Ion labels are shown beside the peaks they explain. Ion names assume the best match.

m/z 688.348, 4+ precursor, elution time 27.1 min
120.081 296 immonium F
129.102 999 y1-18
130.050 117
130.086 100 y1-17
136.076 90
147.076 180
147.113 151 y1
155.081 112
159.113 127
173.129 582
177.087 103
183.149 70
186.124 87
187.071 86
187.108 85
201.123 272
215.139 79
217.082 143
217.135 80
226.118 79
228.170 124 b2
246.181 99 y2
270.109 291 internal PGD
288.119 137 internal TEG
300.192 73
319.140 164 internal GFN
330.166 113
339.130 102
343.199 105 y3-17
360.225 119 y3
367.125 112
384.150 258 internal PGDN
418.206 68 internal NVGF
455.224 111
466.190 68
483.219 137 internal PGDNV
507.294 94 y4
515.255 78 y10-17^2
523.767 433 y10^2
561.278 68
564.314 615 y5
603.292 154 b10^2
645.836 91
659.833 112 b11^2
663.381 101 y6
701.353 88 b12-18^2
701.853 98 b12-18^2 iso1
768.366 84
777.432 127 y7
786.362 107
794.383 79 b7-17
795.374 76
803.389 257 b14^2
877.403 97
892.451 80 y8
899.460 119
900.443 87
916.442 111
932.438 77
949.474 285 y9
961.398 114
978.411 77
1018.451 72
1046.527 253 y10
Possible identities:
1. VKSVEMHHEQLTEGVPGDNVGFNVK, probability 99%
Modifications: none; Molecular formula: C119H188N34O39S; Monoisotopic mass: 2749.3494 Da; Share of listed intensity explained: 59%; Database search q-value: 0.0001; Measured neutral mass: 2749.363 Da; Residues the ladder does not order: V1-K2, S3-Q10, T12-G14

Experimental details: The study profiles surface-exposed and secreted proteins of allergenic fungal conidia by trypsin shaving, comparing the Aspergillus fumigatus surface proteome across growth temperatures and germination stages, and extends the comparison to Alternaria alternata, Penicillium rubens and Cladosporium herbarum. The sample: organism: Alternaria alternata; material: resting conidia. The sample was digested using trypsin. The instrument was Q Exactive.